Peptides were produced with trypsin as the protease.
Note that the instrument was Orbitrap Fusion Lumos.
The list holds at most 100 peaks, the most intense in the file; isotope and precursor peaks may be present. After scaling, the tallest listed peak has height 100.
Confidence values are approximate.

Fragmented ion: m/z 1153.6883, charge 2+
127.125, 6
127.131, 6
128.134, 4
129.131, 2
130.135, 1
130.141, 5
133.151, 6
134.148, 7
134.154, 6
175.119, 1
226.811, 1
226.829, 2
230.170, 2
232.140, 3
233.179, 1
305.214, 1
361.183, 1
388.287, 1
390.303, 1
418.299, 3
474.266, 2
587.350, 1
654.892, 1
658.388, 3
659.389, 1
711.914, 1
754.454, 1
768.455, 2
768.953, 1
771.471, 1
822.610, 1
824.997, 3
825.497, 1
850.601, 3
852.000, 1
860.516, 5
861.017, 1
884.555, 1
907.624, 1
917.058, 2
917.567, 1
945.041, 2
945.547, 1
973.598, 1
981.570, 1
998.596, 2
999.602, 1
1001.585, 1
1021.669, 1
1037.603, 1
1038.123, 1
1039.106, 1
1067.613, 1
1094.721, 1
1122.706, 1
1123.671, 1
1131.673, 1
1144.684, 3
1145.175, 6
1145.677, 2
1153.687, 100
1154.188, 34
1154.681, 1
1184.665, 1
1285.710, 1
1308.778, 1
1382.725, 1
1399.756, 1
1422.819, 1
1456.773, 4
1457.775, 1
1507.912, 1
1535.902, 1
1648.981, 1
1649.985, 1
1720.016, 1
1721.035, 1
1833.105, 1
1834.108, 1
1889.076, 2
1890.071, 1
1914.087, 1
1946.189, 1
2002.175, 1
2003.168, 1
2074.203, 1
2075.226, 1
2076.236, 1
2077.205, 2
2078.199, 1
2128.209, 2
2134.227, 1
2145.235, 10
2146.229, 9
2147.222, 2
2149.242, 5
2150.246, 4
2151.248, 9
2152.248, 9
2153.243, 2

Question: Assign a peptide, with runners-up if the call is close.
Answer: [TMTpro]-LK[TMTpro]GNTGENLLALLEGR
Certainty: 99%

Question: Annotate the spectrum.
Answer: 1153.687 [p^2]; 1154.188 [p^2+i]; 134.148 [reporter ion]; 134.154 [reporter ion]; 133.151 [reporter ion]; 127.125 [reporter ion]; 127.131 [reporter ion]; 1145.175 [p-17^2]; 130.141 [reporter ion]; 860.516 [b11^2]; 128.134 [reporter ion]; 1456.773 [y14]; 824.997 [b10^2]; 232.140 [y2]; 850.601 [b2]; 418.299 [b1]; 658.388 [y6]; 1144.684 [p-18^2]; 768.455 [b9^2]; 917.058 [b12^2]; 1889.076 [y15]; 998.596 [y9]; 945.041 [y15^2]; 129.131 [reporter ion]; 1145.677 [p-17^2+i]; 474.266 [y4]; 1184.665 [y11]; 1457.775 [y14+i]; 711.914 [b8^2]; 587.350 [y5]; 1154.681 [p^2+2i]; 361.183 [y3]; 1648.981 [b10]; 1285.710 [y12]; 305.214 [intact tag]; 771.471 [y7]; 1535.902 [b9]; 1308.778 [b7]; 1833.105 [b12]; 1720.016 [b11]; 1021.669 [b4]; 861.017 [b11^2+i]; 884.555 [y8]; 175.119 [y1]; 1399.756 [y13]; 390.303 [a1]; 825.497 [b10^2+i]; 1890.071 [y15+i]; 1422.819 [b8]; 945.547 [y15^2+i]; 130.135 [reporter ion]; 999.602 [y9+i]; 1122.706 [b5]; 1038.123 [b14^2]; 981.570 [y9-17]; 917.567 [b12^2+i]; 907.624 [b3]; 973.598 [b13^2]; 1946.189 [b13]; 852.000 [b11-17^2]; 822.610 [a2]; 1382.725 [y13-17]; 768.953 [b9^2+i]; 659.389 [y6+i]; 1834.108 [b12+i]; 1507.912 [a9]; 1094.721 [a5]; 1649.985 [b10+i]

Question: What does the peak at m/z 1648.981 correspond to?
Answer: m/z 1648.981 is labelled b10, which refers to the first 10 residues (LKGNTGENLL), charge 1+.